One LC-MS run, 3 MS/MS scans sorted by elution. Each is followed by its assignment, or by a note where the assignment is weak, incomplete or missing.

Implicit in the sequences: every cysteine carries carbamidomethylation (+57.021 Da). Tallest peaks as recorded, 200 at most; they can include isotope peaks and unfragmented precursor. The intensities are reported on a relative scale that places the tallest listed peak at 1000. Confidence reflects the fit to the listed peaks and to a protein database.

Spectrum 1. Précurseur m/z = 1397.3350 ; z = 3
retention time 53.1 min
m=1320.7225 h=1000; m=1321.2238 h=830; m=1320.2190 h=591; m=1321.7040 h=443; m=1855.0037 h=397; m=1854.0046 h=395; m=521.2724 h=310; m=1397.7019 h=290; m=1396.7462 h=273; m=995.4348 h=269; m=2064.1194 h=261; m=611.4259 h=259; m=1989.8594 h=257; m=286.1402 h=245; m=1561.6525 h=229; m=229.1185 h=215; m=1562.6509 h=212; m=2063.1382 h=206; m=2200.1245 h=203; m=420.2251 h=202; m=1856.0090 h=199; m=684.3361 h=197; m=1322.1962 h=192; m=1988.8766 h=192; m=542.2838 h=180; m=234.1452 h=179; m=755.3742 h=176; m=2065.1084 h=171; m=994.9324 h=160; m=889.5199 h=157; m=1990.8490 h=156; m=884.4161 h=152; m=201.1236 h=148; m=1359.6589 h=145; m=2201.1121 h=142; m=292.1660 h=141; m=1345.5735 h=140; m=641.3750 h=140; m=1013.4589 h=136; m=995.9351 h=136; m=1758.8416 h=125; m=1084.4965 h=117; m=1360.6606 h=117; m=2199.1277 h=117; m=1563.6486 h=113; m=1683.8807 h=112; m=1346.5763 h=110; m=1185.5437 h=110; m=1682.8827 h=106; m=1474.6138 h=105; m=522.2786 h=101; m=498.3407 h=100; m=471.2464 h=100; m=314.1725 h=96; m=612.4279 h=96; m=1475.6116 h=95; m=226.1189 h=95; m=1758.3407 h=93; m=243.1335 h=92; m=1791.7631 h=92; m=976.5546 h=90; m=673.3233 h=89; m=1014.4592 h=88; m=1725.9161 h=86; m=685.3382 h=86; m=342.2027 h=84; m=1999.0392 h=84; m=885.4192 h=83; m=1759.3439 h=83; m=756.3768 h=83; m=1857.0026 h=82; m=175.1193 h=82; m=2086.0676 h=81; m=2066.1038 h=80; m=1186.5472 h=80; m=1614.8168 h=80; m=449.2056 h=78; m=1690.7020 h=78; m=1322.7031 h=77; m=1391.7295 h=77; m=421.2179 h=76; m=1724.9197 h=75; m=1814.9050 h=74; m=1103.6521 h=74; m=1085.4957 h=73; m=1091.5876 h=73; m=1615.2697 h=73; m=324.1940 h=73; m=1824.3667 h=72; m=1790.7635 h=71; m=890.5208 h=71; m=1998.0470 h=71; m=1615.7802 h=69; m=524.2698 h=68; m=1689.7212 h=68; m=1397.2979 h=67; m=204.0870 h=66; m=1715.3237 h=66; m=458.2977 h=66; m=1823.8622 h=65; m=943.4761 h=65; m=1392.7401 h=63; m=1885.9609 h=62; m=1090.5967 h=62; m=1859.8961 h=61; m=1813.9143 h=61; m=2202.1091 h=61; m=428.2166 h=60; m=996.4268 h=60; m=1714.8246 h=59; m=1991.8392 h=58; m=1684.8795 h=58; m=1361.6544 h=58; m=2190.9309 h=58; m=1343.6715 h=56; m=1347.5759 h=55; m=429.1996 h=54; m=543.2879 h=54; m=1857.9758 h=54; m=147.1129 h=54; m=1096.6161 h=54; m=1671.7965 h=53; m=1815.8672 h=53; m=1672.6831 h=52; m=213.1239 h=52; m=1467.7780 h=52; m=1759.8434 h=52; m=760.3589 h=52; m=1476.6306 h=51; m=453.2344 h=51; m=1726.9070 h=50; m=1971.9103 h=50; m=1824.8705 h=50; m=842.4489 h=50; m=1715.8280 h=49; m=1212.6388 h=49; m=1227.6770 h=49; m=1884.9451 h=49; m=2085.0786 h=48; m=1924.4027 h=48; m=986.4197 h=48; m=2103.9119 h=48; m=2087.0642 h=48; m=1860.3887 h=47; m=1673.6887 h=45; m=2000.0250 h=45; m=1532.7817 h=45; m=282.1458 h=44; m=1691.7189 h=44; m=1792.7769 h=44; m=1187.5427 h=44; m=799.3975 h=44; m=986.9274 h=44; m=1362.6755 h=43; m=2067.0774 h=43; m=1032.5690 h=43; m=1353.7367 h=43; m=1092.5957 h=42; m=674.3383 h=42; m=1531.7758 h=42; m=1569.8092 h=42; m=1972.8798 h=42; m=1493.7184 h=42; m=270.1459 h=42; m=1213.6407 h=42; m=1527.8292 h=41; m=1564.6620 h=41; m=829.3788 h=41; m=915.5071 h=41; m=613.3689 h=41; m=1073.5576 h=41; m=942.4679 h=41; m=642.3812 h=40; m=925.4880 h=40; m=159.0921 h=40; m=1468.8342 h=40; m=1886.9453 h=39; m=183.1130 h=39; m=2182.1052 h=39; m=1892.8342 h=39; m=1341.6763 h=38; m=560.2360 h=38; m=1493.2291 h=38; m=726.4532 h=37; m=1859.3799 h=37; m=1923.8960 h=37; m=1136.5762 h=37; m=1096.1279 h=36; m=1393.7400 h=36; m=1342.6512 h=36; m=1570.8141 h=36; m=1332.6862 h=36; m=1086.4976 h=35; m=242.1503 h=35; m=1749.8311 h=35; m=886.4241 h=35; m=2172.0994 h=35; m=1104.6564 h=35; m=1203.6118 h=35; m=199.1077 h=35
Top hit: EVIEAMSSINERPLIMALSN(deam)PTTQSECTAEEAYTWSK at M+2
Conf.: more likely than not
Other contenders: EVIEAMSSINERPLIMALSNPTTQSECTAEEAYTWSK at M+3 (less likely); EVIEAMSSINERPLIMALSNPTTQ(deam)SECTAEEAYTWSK at M+2 (less likely)
Deamidation and a 13C precursor both add about 1 Da.
Assignments for the leading candidate: 147.1129 [y1 +K] | 234.1452 [y2 +S] | 420.2251 [y3 +W] | 521.2724 [y4 +T] | 684.3361 [y5 +Y] | 755.3742 [y6 +A] | 884.4161 [y7 +E] | 1013.4589 [y8 +E] | 1084.4965 [y9 +A] | 1185.5437 [y10 +T] | 1345.5735 [y11 +C] | 1474.6138 [y12 +E] | 1561.6525 [y13 +S] | 1689.7212 [y14 +Q] | 1790.7635 [y15 +T] | 1988.8766 [y17 +PT] | 994.9324 [y17^2] | 2190.9309 [y19 +SN(deam)] | 1923.8960 [y34^2] | 229.1185 [b2 +EV] | 342.2027 [b3 +I] | 471.2464 [b4 +E] | 542.2838 [b5 +A] | 673.3233 [b6 +M] | 760.3589 [b7 +S] | 1359.6589 [b12] | 1569.8092 [b14 +PL] | 1682.8827 [b15 +I] | 1813.9143 [b16 +M] | 1884.9451 [b17 +A] | 1998.0470 [b18 +L] | 2085.0786 [b19 +S] | 1672.6831 [y14-NH3] | 986.4197 [y17-NH3^2] | 1971.9103 [y35-NH3^2] | 324.1940 [b3-H2O] | 453.2344 [b4-H2O] | 524.2698 [b5-H2O] | 829.3788 [b8-H2O] | 942.4679 [b9-H2O] | 2067.0774 [b19-H2O] | 2182.1052 [b20-H2O] | 201.1236 [a2] | 199.1077 [int. PT] | 243.1335 [int. IE] | 314.1725 [int. IEA] | 428.2166 [int. PTTQ] | 159.0921 [imm W] | 522.2786 [y4 iso1] | 543.2879 [b5 iso1] | 685.3382 [y5 iso1] | 756.3768 [y6 iso1] | 885.4192 [y7 iso1] | 886.4241 [y7 iso2] | 943.4761 [b9-H2O iso1] | 986.9274 [y17-NH3^2 iso1] | 995.4348 [y17^2 iso1] | 995.9351 [y17^2 iso2] | 1014.4592 [y8 iso1] | 1085.4957 [y9 iso1] | 1086.4976 [y9 iso2] | 1186.5472 [y10 iso1] | 1187.5427 [y10 iso2] | 1346.5763 [y11 iso1] | 1347.5759 [y11 iso2] | 1360.6606 [b12 iso1] | 1361.6544 [b12 iso2] | 1475.6116 [y12 iso1] | 1562.6509 [y13 iso1] | 1563.6486 [y13 iso2] | 1564.6620 [y13 iso3] | 1570.8141 [b14 iso1] | 1673.6887 [y14-NH3 iso1] | 1683.8807 [b15 iso1] | 1684.8795 [b15 iso2] | 1791.7631 [y15 iso1] | 1792.7769 [y15 iso2] | 1814.9050 [b16 iso1] | 1885.9609 [b17 iso1] | 1924.4027 [y34^2 iso1] | 1999.0392 [b18 iso1] | 2086.0676 [b19 iso1] | 2087.0642 [b19 iso2]

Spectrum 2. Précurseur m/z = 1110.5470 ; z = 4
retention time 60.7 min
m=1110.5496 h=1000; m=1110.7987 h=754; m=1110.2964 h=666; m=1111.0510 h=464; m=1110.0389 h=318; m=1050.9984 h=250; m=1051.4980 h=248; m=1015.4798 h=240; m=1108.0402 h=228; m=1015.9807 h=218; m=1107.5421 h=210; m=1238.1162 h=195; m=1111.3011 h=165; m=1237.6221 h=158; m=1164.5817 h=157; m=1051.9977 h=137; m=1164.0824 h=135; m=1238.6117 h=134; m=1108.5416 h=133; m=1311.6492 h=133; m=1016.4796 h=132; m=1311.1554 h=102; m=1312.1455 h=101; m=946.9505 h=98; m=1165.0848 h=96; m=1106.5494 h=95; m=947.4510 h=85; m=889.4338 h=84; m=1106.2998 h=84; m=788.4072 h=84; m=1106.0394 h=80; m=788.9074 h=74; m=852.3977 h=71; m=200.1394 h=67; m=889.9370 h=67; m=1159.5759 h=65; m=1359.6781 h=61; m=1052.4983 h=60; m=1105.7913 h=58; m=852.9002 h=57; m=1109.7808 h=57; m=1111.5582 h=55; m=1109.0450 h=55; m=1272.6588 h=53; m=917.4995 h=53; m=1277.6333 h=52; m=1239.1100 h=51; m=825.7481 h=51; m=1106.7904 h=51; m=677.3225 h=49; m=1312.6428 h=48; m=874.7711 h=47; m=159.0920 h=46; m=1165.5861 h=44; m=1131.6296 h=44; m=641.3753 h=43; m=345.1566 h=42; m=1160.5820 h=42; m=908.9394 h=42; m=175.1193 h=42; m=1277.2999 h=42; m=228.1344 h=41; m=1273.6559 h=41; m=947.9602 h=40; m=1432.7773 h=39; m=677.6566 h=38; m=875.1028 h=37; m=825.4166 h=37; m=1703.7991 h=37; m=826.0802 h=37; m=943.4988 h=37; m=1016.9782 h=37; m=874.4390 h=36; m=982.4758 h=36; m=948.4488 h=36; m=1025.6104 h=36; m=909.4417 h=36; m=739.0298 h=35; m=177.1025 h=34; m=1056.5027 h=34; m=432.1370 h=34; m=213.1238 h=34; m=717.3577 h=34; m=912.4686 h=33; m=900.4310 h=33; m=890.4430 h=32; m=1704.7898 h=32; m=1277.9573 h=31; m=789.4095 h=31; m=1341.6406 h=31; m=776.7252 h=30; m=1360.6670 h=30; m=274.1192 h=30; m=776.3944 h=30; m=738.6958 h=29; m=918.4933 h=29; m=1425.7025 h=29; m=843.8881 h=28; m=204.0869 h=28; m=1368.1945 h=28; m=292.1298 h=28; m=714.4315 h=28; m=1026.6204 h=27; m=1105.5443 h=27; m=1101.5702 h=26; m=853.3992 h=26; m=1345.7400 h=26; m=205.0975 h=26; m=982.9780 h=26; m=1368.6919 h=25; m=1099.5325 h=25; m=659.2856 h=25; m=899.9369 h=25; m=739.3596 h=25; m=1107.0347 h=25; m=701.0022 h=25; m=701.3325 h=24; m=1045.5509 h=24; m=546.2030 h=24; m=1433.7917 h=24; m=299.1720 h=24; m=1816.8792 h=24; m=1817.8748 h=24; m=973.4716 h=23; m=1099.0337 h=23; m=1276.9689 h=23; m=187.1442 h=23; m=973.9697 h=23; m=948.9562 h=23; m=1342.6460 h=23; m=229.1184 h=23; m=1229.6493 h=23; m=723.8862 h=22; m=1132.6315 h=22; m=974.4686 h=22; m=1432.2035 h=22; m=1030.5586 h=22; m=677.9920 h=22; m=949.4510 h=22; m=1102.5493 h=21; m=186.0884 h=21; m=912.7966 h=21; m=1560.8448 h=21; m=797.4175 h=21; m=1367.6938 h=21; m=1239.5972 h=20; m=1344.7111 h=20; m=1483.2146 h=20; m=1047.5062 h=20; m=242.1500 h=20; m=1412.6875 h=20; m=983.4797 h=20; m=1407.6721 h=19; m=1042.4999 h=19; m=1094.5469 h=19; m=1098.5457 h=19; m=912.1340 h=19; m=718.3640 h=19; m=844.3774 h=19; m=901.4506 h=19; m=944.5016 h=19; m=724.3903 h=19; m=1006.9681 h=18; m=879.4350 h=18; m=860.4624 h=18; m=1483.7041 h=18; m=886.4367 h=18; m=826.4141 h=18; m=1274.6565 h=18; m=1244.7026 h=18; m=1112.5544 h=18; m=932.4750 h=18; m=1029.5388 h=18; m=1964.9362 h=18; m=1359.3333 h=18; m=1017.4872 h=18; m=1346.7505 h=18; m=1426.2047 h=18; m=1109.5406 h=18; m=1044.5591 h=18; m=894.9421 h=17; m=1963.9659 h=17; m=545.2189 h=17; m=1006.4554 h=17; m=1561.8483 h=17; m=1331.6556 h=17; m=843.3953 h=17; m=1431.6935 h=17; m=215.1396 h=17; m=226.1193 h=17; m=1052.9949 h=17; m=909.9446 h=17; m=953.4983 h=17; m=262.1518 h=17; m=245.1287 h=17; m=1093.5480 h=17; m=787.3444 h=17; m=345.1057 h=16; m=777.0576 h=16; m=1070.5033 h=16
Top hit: GFSAPVRVETDLSNDDLFFLLAHDSDEFNRWEAGQVLAR at M+2
Conf.: almost certain
Elemental formula: C198H294N54O63; Cleavages seen: 21 of 38
Assignments: 175.1193 [y1 +R] | 714.4315 [y7] | 1029.5388 [y9 +WE] | 723.8862 [y12^2 +FNR] | 788.4072 [y13^2 +E] | 889.4338 [y15^2 +SD] | 946.9505 [y16^2 +D] | 1015.4798 [y17^2 +H] | 677.3225 [y17^3] | 1050.9984 [y18^2 +A] | 701.0022 [y18^3] | 1107.5421 [y19^2 +L] | 738.6958 [y19^3] | 1164.0824 [y20^2 +L] | 776.3944 [y20^3] | 1237.6221 [y21^2 +F] | 825.4166 [y21^3] | 1311.1554 [y22^2 +F] | 874.4390 [y22^3] | 1367.6938 [y23^2 +L] | 912.1340 [y23^3] | 1093.5480 [y28^3] | 205.0975 [b2 +GF] | 292.1298 [b3 +S] | 943.4988 [b9] | 1044.5591 [b10 +T] | 1159.5759 [b11 +D] | 1272.6588 [b12 +L] | 1359.6781 [b13 +S] | 1703.7991 [b16 +NDD] | 852.3977 [b16^2] | 1816.8792 [b17 +L] | 908.9394 [b17^2] | 1963.9659 [b18 +F] | 982.4758 [b18^2] | 1431.6935 [b26^2] | 1042.4999 [y18-NH3^2] | 1098.5457 [y19-H2O^2] | 1099.0337 [y19-NH3^2] | 274.1192 [b3-H2O] | 345.1566 [b4-H2O] | 843.3953 [b16-H2O^2] | 843.8881 [b16-NH3^2] | 899.9369 [b17-H2O^2] | 900.4310 [b17-NH3^2] | 973.4716 [b18-H2O^2] | 1047.5062 [b19-NH3^2] | 177.1025 [a2] | 1105.5443 [precursor-H2O^4] | 1105.7913 [precursor-NH3^4] | 186.0884 [int. GQ] | 200.1394 [int. QV-CO] | 228.1344 [int. QV] | 229.1184 [int. VE] | 345.1057 [int. NDD] | 432.1370 [int. SNDD] | 159.0920 [imm W] | 677.6566 [y17^3 iso1] | 677.9920 [y17^3 iso2] | 701.3325 [y18^3 iso1] | 724.3903 [y12^2 iso1] | 739.0298 [y19^3 iso1] | 739.3596 [y19^3 iso2] | 776.7252 [y20^3 iso1] | 777.0576 [y20^3 iso2] | 788.9074 [y13^2 iso1] | 789.4095 [y13^2 iso2] | 825.7481 [y21^3 iso1] | 826.0802 [y21^3 iso2] | 826.4141 [y21^3 iso3] | 852.9002 [b16^2 iso1] | 853.3992 [b16^2 iso2] | 874.7711 [y22^3 iso1] | 875.1028 [y22^3 iso2] | 889.9370 [y15^2 iso1] | 890.4430 [y15^2 iso2] | 909.4417 [b17^2 iso1] | 909.9446 [b17^2 iso2] | 912.4686 [y23^3 iso1] | 912.7966 [y23^3 iso2] | 944.5016 [b9 iso1] | 947.4510 [y16^2 iso1] | 947.9602 [y16^2 iso2] | 973.9697 [b18-H2O^2 iso1] | 974.4686 [b18-H2O^2 iso2] | 982.9780 [b18^2 iso1] | 983.4797 [b18^2 iso2] | 1015.9807 [y17^2 iso1] | 1016.4796 [y17^2 iso2] | 1016.9782 [y17^2 iso3] | 1051.4980 [y18^2 iso1] | 1051.9977 [y18^2 iso2] | 1052.4983 [y18^2 iso3] | 1099.5325 [y19-NH3^2 iso1] | 1106.0394 [precursor-NH3^4 iso1] | 1106.2998 [precursor-NH3^4 iso2] | 1106.5494 [precursor-NH3^4 iso3] | 1108.0402 [y19^2 iso1] | 1108.5416 [y19^2 iso2] | 1109.0450 [y19^2 iso3] | 1160.5820 [b11 iso1] | 1164.5817 [y20^2 iso1] | 1165.0848 [y20^2 iso2] | 1165.5861 [y20^2 iso3] | 1238.1162 [y21^2 iso1] | 1238.6117 [y21^2 iso2] | 1239.1100 [y21^2 iso3] | 1273.6559 [b12 iso1] | 1274.6565 [b12 iso2] | 1311.6492 [y22^2 iso1] | 1312.1455 [y22^2 iso2] | 1312.6428 [y22^2 iso3] | 1368.1945 [y23^2 iso1] | 1368.6919 [y23^2 iso2] | 1432.2035 [b26^2 iso1] | 1704.7898 [b16 iso1] | 1817.8748 [b17 iso1]

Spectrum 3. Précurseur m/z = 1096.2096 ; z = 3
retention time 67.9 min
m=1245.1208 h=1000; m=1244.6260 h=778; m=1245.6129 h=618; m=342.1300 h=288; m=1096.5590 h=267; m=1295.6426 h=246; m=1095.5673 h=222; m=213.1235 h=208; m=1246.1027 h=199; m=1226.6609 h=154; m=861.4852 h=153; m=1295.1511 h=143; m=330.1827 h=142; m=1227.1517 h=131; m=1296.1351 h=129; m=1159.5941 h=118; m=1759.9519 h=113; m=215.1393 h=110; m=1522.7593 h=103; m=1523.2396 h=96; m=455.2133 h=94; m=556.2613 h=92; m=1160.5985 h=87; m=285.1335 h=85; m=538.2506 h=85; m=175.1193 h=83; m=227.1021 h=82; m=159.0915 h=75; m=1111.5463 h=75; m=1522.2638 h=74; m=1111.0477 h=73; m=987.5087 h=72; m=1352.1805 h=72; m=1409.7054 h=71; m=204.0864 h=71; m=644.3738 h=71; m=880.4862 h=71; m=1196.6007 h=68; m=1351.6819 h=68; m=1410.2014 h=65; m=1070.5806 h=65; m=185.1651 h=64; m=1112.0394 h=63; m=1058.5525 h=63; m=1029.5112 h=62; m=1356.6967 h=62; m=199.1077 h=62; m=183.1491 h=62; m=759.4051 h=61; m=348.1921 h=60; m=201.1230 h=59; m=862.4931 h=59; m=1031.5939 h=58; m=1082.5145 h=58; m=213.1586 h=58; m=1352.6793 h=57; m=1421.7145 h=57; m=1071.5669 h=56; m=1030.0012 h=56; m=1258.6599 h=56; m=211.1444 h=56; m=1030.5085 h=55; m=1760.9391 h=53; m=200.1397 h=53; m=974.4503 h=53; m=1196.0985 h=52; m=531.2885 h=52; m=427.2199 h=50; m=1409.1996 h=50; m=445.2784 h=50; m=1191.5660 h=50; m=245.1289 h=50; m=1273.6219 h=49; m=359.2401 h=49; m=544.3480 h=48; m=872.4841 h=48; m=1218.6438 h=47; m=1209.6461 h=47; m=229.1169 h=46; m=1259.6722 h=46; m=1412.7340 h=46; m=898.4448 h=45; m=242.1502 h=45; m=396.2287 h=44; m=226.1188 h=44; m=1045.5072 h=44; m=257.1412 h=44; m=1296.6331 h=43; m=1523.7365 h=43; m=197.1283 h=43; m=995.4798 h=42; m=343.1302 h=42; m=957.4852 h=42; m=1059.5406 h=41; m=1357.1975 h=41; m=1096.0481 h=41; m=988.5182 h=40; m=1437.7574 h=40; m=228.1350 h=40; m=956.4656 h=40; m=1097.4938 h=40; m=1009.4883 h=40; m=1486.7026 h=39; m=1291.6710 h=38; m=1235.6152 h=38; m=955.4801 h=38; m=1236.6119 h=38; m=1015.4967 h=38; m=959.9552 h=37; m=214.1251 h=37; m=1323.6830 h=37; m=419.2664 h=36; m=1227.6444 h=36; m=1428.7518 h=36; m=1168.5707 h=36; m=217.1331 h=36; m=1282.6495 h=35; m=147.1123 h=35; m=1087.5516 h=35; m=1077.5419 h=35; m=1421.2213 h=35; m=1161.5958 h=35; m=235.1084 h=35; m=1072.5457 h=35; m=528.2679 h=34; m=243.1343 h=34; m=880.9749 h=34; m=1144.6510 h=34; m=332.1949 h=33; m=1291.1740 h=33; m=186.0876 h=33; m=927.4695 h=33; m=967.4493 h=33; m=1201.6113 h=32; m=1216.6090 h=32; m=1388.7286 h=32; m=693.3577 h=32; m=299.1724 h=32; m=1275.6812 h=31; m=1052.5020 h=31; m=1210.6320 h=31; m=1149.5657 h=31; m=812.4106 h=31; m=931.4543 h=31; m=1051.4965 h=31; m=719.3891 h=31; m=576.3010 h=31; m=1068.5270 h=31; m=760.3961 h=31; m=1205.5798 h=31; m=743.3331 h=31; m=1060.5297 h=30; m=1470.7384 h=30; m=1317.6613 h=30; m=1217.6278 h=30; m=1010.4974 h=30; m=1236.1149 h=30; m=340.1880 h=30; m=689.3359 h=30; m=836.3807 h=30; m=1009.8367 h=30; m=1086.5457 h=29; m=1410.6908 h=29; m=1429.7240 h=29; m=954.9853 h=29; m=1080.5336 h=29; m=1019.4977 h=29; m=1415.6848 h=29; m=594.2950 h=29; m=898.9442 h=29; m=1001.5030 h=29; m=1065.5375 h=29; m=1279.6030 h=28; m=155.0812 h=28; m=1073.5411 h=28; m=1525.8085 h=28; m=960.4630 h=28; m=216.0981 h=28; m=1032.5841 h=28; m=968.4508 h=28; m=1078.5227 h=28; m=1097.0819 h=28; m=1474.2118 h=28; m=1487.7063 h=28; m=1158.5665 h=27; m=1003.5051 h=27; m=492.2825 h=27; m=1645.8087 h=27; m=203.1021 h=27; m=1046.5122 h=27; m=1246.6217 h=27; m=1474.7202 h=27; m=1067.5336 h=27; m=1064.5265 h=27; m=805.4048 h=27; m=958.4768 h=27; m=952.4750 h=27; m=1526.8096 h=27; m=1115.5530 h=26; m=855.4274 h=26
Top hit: EIPEDLTPGLYGFTEADLDREFFLGVWR at M+1
Conf.: highly likely
Elemental formula: C153H221N35O46; Cleavages seen: 15 of 27
Assignments: 175.1193 [y1 +R] | 1209.6461 [y9] | 1437.7574 [y11 +LD] | 719.3891 [y11^2] | 812.4106 [y13^2 +AD] | 927.4695 [y15^2 +TE] | 1029.5112 [y17^2 +GF] | 1111.0477 [y18^2 +Y] | 1196.0985 [y20^2 +GL] | 1244.6260 [y21^2 +P] | 1295.1511 [y22^2 +T] | 1351.6819 [y23^2 +L] | 1409.1996 [y24^2 +D] | 1522.2638 [y26^2 +PE] | 243.1343 [b2 +EI] | 340.1880 [b3 +P] | 952.4750 [b9] | 1065.5375 [b10 +L] | 1158.5665 [y19-H2O^2] | 1235.6152 [y21-H2O^2] | 215.1393 [a2] | 342.1300 [int. PED] | 427.2199 [int. DLTP] | 455.2133 [int. IPED] | 556.2613 [int. PEDLT] | 159.0915 [imm W] | 343.1302 [int. PED iso1] | 1111.5463 [y18^2 iso1] | 1112.0394 [y18^2 iso2] | 1196.6007 [y20^2 iso1] | 1236.1149 [y21-H2O^2 iso1] | 1236.6119 [y21-H2O^2 iso2] | 1245.1208 [y21^2 iso1] | 1245.6129 [y21^2 iso2] | 1295.6426 [y22^2 iso1] | 1296.1351 [y22^2 iso2] | 1296.6331 [y22^2 iso3] | 1352.1805 [y23^2 iso1] | 1352.6793 [y23^2 iso2] | 1409.7054 [y24^2 iso1] | 1410.2014 [y24^2 iso2] | 1522.7593 [y26^2 iso1]

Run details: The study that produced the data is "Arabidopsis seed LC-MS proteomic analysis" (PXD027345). The biological source of the sample is Arabidopsis thaliana. Recorded for this sample: strain: Columbia-0; material: germinating seeds; genotype: wild type; extract: total protein, chloroform/methanol precipitation, tryptic digest. Protease for the digest: trypsin. Spectra were recorded on Q Exactive HF using HCD fragmentation.